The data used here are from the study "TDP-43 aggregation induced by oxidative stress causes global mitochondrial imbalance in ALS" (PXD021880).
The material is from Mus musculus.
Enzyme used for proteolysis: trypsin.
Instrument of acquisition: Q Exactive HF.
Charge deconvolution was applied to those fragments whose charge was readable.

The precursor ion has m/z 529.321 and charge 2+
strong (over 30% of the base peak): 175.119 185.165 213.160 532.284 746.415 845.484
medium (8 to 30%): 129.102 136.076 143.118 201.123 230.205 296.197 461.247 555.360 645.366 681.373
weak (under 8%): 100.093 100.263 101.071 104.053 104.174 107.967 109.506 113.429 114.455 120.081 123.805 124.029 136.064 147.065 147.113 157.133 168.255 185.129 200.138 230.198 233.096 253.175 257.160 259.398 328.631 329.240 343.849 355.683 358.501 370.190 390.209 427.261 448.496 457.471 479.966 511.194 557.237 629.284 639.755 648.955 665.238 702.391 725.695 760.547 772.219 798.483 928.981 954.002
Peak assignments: {"y1+": 175.119, "y3+": 390.209, "y4+": 461.247, "y5+": 532.284, "y6+": 645.366, "y7+": 746.415, "y8+": 845.484, "b2+": 213.160, "a2+": 185.165, "internal LA-CO": 157.133, "internal LA": 185.129, "internal VT": 201.123, "immonium Q": 101.071}
First choice: VLVTLAAQSR, secure
PTMs: none
Formula: C46H84N14O14
Calculated monoisotopic mass: 1056.6291 Da
Intensity explained: 61%
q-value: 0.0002
Protein's organism: Mus musculus
Order not fixed by the main ion series: V1-L2, Q8-S9